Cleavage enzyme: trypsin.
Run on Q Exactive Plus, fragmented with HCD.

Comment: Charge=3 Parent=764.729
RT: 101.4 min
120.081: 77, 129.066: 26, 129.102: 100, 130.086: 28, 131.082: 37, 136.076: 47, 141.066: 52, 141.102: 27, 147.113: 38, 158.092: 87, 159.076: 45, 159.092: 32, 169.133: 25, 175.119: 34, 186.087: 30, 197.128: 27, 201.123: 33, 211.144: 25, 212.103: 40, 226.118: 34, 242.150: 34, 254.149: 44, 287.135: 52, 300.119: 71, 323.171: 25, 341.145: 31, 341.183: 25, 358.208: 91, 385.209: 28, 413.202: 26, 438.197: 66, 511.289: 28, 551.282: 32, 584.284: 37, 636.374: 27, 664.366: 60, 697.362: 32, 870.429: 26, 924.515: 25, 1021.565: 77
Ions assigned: y1 147.11, y5 584.28, y6 697.36, b2 186.09, y1-H2O 129.10, y1-NH3 130.09, a2 158.09
Top hit: NAPSDILQGSVLADTILADNHK - 60%
Measured neutral mass: 2291.165 Da